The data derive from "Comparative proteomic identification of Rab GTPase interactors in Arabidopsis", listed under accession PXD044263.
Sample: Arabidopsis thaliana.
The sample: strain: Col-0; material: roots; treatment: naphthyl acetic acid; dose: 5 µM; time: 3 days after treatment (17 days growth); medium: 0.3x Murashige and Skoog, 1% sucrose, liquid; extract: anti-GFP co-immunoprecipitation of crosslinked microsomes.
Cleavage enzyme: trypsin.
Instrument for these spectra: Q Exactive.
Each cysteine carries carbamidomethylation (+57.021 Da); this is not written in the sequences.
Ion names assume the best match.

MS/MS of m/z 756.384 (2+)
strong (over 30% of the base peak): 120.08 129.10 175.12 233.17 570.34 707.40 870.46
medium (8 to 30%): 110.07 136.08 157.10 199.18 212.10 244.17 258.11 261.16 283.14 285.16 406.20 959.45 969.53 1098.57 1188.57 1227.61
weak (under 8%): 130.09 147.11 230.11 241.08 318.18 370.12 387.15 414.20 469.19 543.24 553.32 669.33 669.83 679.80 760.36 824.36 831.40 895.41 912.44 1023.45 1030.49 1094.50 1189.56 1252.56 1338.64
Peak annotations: 570.34 y5; 129.10 a2; 870.46 y7; 707.40 y6; 175.12 y1; 1227.61 y10; 969.53 y8; 110.07 imm H; 1098.57 y9; 285.16 b3; 157.10 b2; 258.11 internal QE; 212.10 internal PN; 283.14 internal PNA; 136.08 imm Y; 230.11 internal QE-28; 543.24 b5; 387.15 internal QEE; 669.33 b12(2+); 1338.64 y11-17; 414.20 b4
Proposed peptide: GVQEEVYHPNALR [firm]
Modified residues: none
Bonds covered: 8 of 12
Measured neutral mass: 1510.753 Da
Specificity: one end was not made by the enzyme